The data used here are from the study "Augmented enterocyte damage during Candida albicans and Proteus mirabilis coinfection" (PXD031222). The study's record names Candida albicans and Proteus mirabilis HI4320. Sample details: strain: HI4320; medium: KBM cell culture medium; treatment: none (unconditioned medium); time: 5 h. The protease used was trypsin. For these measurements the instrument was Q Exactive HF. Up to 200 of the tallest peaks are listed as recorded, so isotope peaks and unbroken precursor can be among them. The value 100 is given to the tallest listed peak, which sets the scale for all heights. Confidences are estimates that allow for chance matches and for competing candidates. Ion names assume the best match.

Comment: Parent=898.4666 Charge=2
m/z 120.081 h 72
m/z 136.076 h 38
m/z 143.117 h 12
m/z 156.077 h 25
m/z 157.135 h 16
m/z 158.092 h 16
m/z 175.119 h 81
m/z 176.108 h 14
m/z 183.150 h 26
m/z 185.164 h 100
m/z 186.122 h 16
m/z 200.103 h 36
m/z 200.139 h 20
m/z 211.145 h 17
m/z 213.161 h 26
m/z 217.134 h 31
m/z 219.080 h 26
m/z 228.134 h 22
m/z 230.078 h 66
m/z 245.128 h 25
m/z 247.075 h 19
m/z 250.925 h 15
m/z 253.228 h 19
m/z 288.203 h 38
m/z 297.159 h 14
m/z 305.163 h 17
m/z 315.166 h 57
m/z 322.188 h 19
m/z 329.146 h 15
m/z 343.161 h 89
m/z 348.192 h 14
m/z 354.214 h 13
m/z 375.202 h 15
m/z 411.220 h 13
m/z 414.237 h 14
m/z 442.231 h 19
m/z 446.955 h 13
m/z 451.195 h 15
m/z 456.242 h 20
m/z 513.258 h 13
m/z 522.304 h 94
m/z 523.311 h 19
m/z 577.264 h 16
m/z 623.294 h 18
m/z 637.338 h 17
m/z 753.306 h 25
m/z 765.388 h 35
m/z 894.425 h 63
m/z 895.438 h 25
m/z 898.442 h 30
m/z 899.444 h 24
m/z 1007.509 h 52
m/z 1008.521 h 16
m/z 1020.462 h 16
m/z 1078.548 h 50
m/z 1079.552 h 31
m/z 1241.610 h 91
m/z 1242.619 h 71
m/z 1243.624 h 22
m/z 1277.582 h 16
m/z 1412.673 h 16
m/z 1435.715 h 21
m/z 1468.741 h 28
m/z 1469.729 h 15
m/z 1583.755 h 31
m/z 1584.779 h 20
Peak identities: 120.081 = imm F | 136.076 = imm Y | 158.092 = y1-17 | 175.119 = y1 | 185.164 = a2 | 213.161 = b2 | 228.134 = internal-GGI | 230.078 = internal-DGG | 305.163 = y2-17 | 322.188 = y2 | 329.146 = internal-VDGG | 343.161 = internal-DGGI | 348.192 = internal-IYA | 414.237 = a5 | 442.231 = b5 | 522.304 = y4 | 523.311 = y4+i | 637.338 = y5 | 765.388 = y6 | 894.425 = y7 | 1007.509 = y8 | 1008.521 = y8+i | 1078.548 = y9 | 1079.552 = y9+i | 1241.610 = y10 | 1242.619 = y10+i | 1243.624 = y10+2i | 1468.741 = y13 | 1583.755 = y14
Best candidate: IVDGGIYAIEQDSLFR
Conf.: very strong
Modified residues: none
Protein match: Regulatory protein (PMI1536, B4EXW9)
Position in protein: 169-184
Organism: Proteus mirabilis